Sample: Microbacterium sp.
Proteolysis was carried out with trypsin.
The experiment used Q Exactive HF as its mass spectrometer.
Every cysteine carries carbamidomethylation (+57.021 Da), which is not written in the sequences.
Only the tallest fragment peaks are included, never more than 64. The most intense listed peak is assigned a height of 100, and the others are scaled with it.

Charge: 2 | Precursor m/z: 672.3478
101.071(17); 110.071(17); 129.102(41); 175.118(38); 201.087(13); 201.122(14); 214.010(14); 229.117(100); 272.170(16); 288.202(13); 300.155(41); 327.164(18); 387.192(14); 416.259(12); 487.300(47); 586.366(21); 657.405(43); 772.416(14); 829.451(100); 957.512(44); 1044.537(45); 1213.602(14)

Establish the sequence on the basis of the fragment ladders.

The precursor m/z of 672.3478 at charge 2+ translates to a neutral mass of 1342.681 Da.

The y-ion series, read from the C-terminus, with a start of 19.018 (water plus a proton):
y1 175.118: +156.100 = R
y2 288.202: +113.084 = L/I
y3 416.259: +128.057 = Q
y4 487.300: +71.041 = A
y5 586.366: +99.066 = V
y6 657.405: +71.039 = A
y7 772.416: +115.011 = D
y8 829.451: +57.035 = G
y9 957.512: +128.061 = Q
y10 1044.537: +87.025 = S
From: last y ion; to: whole peptide (MH+); difference: 299.15 = maybe L/I + W; order not shown

b ions read from the N-terminal end; the starting point is a proton (1.007):
b2 229.117: +228.110 = maybe D + L/I, or E + V, or M + P; order not shown
b3 300.155: +71.038 = A
b4 387.192: +87.037 = S

Result: {228.110}ASQGDAVAQLR, incomplete where a mass is shown. L = Leu or Ile.

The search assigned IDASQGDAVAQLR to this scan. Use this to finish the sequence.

Gap 228.110 -> ID (228.111)
The whole peptide comes to 1342.684 Da, against 1342.681 measured.

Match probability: 99%
Ion assignments:
m/z 175.118: y(1) +R
m/z 288.202: y(2) +L
m/z 416.259: y(3) +Q
m/z 487.300: y(4) +A
m/z 586.366: y(5) +V
m/z 657.405: y(6) +A
m/z 772.416: y(7) +D
m/z 829.451: y(8) +G
m/z 957.512: y(9) +Q
m/z 1044.537: y(10) +S
m/z 229.117: b(2) +ID
m/z 300.155: b(3) +A
m/z 387.192: b(4) +S
m/z 201.122: a(2)
m/z 101.071: immonium Q